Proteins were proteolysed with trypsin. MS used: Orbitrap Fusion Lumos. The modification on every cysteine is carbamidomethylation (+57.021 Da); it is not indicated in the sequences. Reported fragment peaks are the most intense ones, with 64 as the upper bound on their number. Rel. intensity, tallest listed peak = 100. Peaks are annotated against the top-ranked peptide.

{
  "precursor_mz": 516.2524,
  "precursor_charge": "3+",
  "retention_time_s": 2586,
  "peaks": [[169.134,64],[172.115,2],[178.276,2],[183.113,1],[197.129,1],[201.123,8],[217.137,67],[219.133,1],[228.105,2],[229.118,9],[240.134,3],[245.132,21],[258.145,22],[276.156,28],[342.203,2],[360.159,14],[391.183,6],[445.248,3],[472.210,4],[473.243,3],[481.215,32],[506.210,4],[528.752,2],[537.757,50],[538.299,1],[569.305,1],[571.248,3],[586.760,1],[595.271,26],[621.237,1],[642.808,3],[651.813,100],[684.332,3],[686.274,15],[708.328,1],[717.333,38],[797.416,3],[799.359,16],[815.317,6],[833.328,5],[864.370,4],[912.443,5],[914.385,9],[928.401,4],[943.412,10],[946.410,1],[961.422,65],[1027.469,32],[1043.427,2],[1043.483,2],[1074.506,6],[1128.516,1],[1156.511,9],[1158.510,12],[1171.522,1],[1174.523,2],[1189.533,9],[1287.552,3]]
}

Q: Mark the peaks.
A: 276.156 = y2 +EK, 391.183 = y3 +D, 506.210 = y4 +D, 621.237 = y5 +D, 864.370 = y7 +SR, 961.422 = y8 +P, 481.215 = y8++, 1074.506 = y9 +I, 537.757 = y9++, 1189.533 = y10 +D, 595.271 = y10++, 651.813 = y11++ +L, 717.333 = y12++ +M, 245.132 = b2 +LM, 473.243 = b4 +LD, 258.145 = y2-H2O, 943.412 = y8-H2O, 472.210 = y8-H2O++, 528.752 = y9-H2O++, 1171.522 = y10-H2O, 586.760 = y10-NH3++, 642.808 = y11-H2O++, 708.328 = y12-H2O++, 217.137 = a2, 445.248 = a4, 201.123 = internal LD-CO, 229.118 = internal LD, 342.203 = internal LDI, 360.159 = internal MLD, 571.248 = internal PSRDD, 686.274 = internal PSRDDD

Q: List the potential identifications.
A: LMLDIPSRDDDEK
Confidence in the match: 99%
Alternative assignments: none in contention

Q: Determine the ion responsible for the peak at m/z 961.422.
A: m/z 961.422 is labelled y8, which refers to the last 8 residues (PSRDDDEK), charge 1+.

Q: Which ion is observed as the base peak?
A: m/z 651.813 is identified as y11++, representing the last 11 residues (LDIPSRDDDEK), charge 2+.